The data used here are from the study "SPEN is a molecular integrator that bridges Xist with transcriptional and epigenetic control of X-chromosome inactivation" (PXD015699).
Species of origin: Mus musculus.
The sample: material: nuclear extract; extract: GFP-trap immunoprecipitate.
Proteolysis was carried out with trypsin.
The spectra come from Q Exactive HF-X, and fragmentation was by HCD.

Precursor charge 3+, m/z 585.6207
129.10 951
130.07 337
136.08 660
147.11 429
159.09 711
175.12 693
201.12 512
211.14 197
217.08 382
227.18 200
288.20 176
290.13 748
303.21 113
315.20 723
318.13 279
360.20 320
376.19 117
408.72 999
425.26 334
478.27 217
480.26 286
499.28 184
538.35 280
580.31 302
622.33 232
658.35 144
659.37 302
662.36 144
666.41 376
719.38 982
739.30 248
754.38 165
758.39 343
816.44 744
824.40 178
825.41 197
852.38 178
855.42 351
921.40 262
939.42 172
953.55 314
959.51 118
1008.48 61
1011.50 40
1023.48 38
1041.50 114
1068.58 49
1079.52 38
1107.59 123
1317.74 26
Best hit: DLGSHDNLSPPFVNSR
Posterior probability: 90%
Other possibilities: none
PTMs: none | Organism: Mus musculus | Measured neutral mass: 1753.840 Da | Residues the ladder does not order: D1-N7, F12-V13, N14-S15
Fragment ions:
408.72  y7²⁺
719.38  y6
816.44  y7
175.12  y1
201.12  a2
360.20  y6²⁺
921.40  b9-H2O
739.30  b7
622.33  y5
852.38  b8
939.42  b9
376.19  y3